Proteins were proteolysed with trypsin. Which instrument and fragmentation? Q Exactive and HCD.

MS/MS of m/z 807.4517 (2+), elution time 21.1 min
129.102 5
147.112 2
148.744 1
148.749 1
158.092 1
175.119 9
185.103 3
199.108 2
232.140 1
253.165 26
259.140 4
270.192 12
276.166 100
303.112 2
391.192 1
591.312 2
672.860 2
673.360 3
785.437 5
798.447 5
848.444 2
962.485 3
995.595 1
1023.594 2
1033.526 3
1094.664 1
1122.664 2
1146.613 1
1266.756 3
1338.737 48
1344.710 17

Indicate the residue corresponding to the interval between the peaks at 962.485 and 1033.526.
Subtraction gives 71.041, which matches the residue mass of alanine (A) (71.037).

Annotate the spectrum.
y1 +R = 175.119 | y2 +T = 276.166 | y3 +D = 391.192 | y5 +VT = 591.312 | y8 +GSI = 848.444 | y9 +N = 962.485 | y10 +A = 1033.526 | y11 +L = 1146.613 | y13 +PT = 1344.710 | y13++ = 672.860 | b2 +IR = 270.192 | b10 = 1023.594 | b11 +V = 1122.664 | b13 +TD = 1338.737 | y1-NH3 = 158.092 | y2-NH3 = 259.140 | b2-NH3 = 253.165 | a10 = 995.595 | a11 = 1094.664 | parent-H2O++ = 798.447 | int PT = 199.108 | y13++ M+1 = 673.360

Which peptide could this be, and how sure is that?
IRPTLANGSIVTDTR (99%)